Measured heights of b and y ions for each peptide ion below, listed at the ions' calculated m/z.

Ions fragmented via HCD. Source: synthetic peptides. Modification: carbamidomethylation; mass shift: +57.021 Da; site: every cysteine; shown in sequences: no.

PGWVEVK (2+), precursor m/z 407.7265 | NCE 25
[147.113,26] "y1"
[155.081,21] "b2"
[246.181,50] "y2"
[330.689,2] "y5++"
[341.161,20] "b3"
[375.224,9] "y3"
[440.229,13] "b4"
[474.292,16] "y4"
[569.272,33] "b5"
[660.372,35] "y5"
[668.340,5] "b6"
[717.393,100] "y6"

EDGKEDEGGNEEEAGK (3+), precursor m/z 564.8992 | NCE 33
[147.113,32] "y1"
[204.134,85] "y2"
[245.077,33] "b2"
[275.171,99] "y3"
[404.214,89] "y4"
[430.193,27] "b4"
[533.257,100] "y5"
[662.299,88] "y6"
[724.810,24] "y14++"
[776.342,32] "y7"
[782.324,16] "y15++"
[833.364,55] "y8"
[890.385,48] "y9"

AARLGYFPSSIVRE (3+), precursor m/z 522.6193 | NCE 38
[143.081,2] "b2"
[148.060,3] "y1"
[299.183,10] "b3"
[304.162,7] "y2"
[316.679,2] "b6++"
[394.219,28] "y7++"
[403.230,23] "y3"
[412.267,2] "b4"
[469.288,17] "b5"
[516.314,17] "y4"
[603.346,59] "y5"
[632.352,100] "b6"
[690.378,95] "y6"
[779.420,55] "b7"
[787.431,80] "y7"

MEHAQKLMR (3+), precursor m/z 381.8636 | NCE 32
[175.119,100] "y1"
[210.125,4] "y3++"
[261.090,6] "b2"
[274.173,4] "y4++"
[306.159,73] "y2"
[398.149,19] "b3"
[419.243,83] "y3"
[442.250,53] "y7++"
[469.186,6] "b4"
[506.771,13] "y8++"
[547.338,39] "y4"
[675.397,37] "y5"
[746.434,84] "y6"

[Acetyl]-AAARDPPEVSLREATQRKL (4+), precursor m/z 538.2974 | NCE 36
[132.102,2] "y1"
[185.092,13] "b2"
[256.129,7] "b3"
[260.197,4] "y2"
[264.132,3] "b5++"
[312.659,5] "b6++"
[412.230,10] "b4"
[509.626,8] "y13+++"
[527.257,84] "b5"
[541.977,8] "y14+++"
[544.357,3] "y4"
[557.838,12] "y9++"
[580.320,5] "y15+++"
[601.354,74] "y10++"
[624.310,43] "b6"
[632.353,8] "y16+++"
[645.404,3] "y5"
[650.888,79] "y11++"
[656.032,23] "y17+++"
[673.696,13] "b18+++"
[679.711,100] "y18+++"
[715.410,57] "y12++"
[763.936,51] "y13++"
[812.462,24] "y14++"
[845.484,6] "y7"
[850.405,26] "b8"

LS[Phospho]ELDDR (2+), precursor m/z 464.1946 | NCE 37
[175.119,63] "y1"
[259.632,1] "y4++"
[281.090,2] "b2"
[290.146,100] "y2"
[405.173,28] "y3"
[518.257,33] "y4"
[647.299,13] "y5"

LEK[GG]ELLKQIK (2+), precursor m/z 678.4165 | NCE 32
[147.113,87] "y1"
[243.134,34] "b2"
[260.197,41] "y2"
[388.255,28] "y3"
[485.272,59] "b3"
[516.350,55] "y4"
[548.822,35] "b8++"
[557.353,100] "y8++"
[614.314,25] "b4"
[621.874,61] "y9++"
[629.434,39] "y5"
[727.398,16] "b5"
[742.519,49] "y6"
[840.483,25] "b6"
[871.561,65] "y7"
[968.578,23] "b7"
[1096.636,35] "b8"
[1113.699,37] "y8"
[1209.720,13] "b9"

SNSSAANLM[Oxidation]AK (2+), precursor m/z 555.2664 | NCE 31
[147.113,6] "y1"
[202.082,100] "b2"
[218.150,10] "y2"
[289.114,22] "b3"
[365.185,25] "y3"
[367.697,2] "y7++"
[411.213,2] "y8++"
[447.183,3] "b5"
[454.729,1] "y9++"
[478.269,19] "y4"
[518.221,1] "b6"
[592.312,33] "y5"
[663.349,79] "y6"
[734.387,68] "y7"
[745.348,2] "b8"
[821.419,53] "y8"
[908.451,64] "y9"

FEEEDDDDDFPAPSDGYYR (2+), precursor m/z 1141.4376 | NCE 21
[175.119,7] "y1"
[277.118,4] "b2"
[338.182,7] "y2"
[406.161,4] "b3"
[501.246,1] "y3"
[535.203,5] "b4"
[558.267,11] "y4"
[650.230,5] "b5"
[673.294,5] "y5"
[760.326,3] "y6"
[765.257,4] "b6"
[857.379,87] "y7"
[880.284,6] "b7"
[928.416,8] "y8"
[938.861,2] "y16++"
[995.311,6] "b8"
[1003.382,7] "y17++"
[1025.469,100] "y9"
[1110.338,19] "b9"
[1172.537,16] "y10"
[1257.407,34] "b10"
[1287.564,5] "y11"
[1354.459,2] "b11"
[1402.591,4] "y12"
[1425.496,23] "b12"
[1517.618,3] "y13"
[1609.581,1] "b14"
[1632.645,3] "y14"
[1724.608,2] "b15"
[1747.672,4] "y15"
[1876.714,1] "y16"
[1944.693,1] "b17"

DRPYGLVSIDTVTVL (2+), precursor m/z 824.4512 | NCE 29
[132.102,13] "y1"
[231.170,40] "y2"
[272.135,16] "b2"
[332.218,10] "y3"
[401.216,4] "b7++"
[444.732,12] "b8++"
[501.274,6] "b9++"
[532.251,9] "b4"
[558.788,31] "b10++"
[589.273,5] "b5"
[609.312,99] "b11++"
[658.846,9] "b12++"
[709.370,54] "b13++"
[758.904,10] "b14++"
[801.425,100] "b7"
[888.457,37] "b8"
[1001.541,61] "b9"
[1116.568,57] "b10"
[1217.616,38] "b11"
[1316.684,29] "b12"
[1417.732,10] "b13"